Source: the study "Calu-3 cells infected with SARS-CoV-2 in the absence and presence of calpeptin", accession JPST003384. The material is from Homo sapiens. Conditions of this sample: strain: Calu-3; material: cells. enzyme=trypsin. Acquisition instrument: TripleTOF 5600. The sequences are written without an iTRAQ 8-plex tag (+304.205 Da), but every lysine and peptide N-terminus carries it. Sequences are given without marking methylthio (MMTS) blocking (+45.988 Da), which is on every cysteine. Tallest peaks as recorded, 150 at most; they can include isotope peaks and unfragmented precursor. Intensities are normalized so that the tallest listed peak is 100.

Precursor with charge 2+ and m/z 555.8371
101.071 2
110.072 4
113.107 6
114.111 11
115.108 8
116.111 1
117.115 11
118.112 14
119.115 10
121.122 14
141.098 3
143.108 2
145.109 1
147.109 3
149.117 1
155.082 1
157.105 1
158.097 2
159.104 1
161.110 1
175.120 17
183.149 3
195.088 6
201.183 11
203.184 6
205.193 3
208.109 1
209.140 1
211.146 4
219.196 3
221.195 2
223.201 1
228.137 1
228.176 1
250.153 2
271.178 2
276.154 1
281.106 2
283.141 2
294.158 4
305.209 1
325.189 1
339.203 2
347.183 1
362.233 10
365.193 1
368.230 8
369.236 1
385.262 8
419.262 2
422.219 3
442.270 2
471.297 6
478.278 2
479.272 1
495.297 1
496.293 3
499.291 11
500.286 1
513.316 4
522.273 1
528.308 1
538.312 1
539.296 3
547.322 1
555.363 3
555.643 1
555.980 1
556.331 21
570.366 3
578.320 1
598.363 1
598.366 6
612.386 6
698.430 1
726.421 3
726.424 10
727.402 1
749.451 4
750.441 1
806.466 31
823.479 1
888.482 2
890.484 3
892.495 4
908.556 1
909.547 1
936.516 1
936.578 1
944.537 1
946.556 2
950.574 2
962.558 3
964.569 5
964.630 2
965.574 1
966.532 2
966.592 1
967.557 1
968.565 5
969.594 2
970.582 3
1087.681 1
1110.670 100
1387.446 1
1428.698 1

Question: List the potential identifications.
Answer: GHVQPIR
P(correct): 95%

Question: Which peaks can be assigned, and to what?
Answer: 1110.670: precursor | 806.466: b5-NH3 | 175.120: y1 | 118.112: reporter | 121.122: reporter | 114.111: reporter | 499.291: b2 | 117.115: reporter | 119.115: reporter | 362.233: b1 | 385.262: y3 | 115.108: reporter | 368.230: y3-NH3 | 612.386: y5 | 113.107: reporter | 471.297: a2 | 598.366: b3 | 513.316: y4 | 110.072: imm H | 749.451: y6 | 570.366: a3 | 726.421: b4 | 496.293: y4-NH3 | 101.071: imm Q | 271.178: y2-NH3 | 339.203: int(QPI) | 547.322: precursor-NH3(2+) | 365.193: int(HVQ) | 116.111: reporter | 325.189: int(VQP) | 823.479: b5 | 936.578: b6 | 698.430: a4 | 369.236: y3-NH3 M+1

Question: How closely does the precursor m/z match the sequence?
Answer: The error is -1.4 ppm relative to the theoretical m/z of 555.8379.